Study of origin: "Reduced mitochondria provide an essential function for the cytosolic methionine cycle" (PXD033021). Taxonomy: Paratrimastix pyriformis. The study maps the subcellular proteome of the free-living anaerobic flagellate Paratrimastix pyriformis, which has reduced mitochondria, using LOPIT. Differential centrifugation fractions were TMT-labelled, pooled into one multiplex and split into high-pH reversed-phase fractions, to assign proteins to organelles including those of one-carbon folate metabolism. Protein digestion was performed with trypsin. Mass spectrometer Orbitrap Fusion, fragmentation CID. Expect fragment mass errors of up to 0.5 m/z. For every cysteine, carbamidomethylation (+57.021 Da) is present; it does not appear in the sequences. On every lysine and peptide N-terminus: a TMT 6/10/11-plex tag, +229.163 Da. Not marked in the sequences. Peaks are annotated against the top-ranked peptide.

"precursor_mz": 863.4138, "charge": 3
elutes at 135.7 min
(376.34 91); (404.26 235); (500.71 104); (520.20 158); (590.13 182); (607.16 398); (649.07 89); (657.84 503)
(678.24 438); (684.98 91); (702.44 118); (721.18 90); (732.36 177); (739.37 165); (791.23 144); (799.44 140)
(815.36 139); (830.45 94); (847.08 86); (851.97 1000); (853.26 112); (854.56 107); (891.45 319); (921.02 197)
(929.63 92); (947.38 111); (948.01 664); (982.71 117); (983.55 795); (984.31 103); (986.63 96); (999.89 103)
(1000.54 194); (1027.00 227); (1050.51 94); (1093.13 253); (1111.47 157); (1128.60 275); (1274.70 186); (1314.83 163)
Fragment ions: 404.26 y_3 +TQR | 590.13 y_4 +W | 983.55 y_7 +DDY | 1111.47 y_8 +Q | 1274.70 y_9 +Y | 830.45 y_12^2 +AQW | 702.44 b_4 | 815.36 b_5 +L | 929.63 b_6 +N | 1000.54 b_7 +A | 1128.60 b_8 +Q | 1314.83 b_9 +W | 657.84 b_9^2 | 739.37 b_10^2 +Y | 1093.13 b_15^2 | 649.07 b_9-H2O^2 | 851.97 b_12-H2O^2
Peptide call: TLEELNAQWYQDDYWTQR - secure, 99%
PTMs: only the fixed ones | Calculated mass: 2587.2182 Da | Mass error: +0.5 ppm | Bond coverage: 10 of 17 | Protein match: Trehalase (PAPYR_6111, A0ABQ8UFV5) | Position in protein: 1023-1040 | Organism: Paratrimastix pyriformis | Order not fixed by the main ion series: T1-E4, D12-Y14, T16-R18